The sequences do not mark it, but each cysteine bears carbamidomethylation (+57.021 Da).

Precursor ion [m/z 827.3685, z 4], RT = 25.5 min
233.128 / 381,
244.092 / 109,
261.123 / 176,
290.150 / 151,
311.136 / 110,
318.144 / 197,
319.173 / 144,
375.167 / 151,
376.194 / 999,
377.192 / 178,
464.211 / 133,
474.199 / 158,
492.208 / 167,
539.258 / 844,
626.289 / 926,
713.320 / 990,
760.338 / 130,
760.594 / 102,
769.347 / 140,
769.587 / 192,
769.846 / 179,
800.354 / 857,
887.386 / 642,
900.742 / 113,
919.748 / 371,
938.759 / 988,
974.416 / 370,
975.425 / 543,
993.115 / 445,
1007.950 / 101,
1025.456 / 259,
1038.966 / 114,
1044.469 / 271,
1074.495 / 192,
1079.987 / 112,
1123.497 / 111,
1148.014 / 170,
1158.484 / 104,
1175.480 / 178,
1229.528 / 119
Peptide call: (+27.99)-SSGPHGGGGQYFAKPRNQGGYGGSSSSSSYGSGR, probability 20%; or SSGPHGGGGQYFAK(+27.99)PRNQGGYGGSSSSSSYGSGR, probability 5%
Too few site-determining ions to place the modification firmly.
Measured neutral mass: 3305.445 Da
What each peak is (best match): 261.123 y5-H2O++, 311.136 YF internal, 319.173 y3, 376.194 y4, 539.258 y5, 626.289 y6, 713.320 y7, 800.354 y8, 887.386 y9, 974.416 y10

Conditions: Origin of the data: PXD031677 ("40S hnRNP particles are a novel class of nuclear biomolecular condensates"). The sample material stems from Homo sapiens. Protease for the digest: trypsin.